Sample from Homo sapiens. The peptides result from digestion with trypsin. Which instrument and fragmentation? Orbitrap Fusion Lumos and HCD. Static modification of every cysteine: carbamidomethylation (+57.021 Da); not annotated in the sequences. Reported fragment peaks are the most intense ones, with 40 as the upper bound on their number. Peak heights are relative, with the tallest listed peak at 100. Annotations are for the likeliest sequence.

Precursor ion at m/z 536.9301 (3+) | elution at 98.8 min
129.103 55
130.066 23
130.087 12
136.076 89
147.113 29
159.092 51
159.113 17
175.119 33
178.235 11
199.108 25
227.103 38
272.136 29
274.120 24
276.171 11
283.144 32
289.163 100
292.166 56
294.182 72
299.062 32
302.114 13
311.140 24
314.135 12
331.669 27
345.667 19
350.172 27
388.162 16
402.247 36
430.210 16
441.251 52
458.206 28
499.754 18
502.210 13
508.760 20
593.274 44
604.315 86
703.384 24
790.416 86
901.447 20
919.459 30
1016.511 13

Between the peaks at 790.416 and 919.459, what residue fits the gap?
The gap is 129.043, which matches glutamate (E), residue mass 129.043.

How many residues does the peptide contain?
A total of 12 residues.

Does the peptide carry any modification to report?
Yes, the peptide carries deamidation on N3.

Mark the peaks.
y1-H2O 129.103
y1-NH3 130.087
imm(Y) 136.076
y1 147.113
imm(W) 159.092
internal-PE-CO 199.108
internal-PE 227.103
internal-N(deam)W-CO 274.120
y2-H2O 276.171
internal-YF-CO 283.144
b2 292.166
y2 294.182
internal-N(deam)W 302.114
internal-YF 311.140
internal-PES 314.135
b5²⁺ 345.667
internal-SVY 350.172
internal-KN(deam)W 430.210
y3 441.251
internal-YFF 458.206
y8-H2O²⁺ 499.754
y8²⁺ 508.760
b4 593.274
y4 604.315
y5 703.384
y6 790.416
y7-H2O 901.447
y7 919.459
y8 1016.511

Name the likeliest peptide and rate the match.
YKN(deam)WPESVYFFK
Confidence: 95%
Other possibilities: none in contention

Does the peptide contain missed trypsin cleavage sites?
The count is 1, after K2.

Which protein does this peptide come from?
Proteoglycan 4 (PRG4, Q92954), residues 1252 to 1263.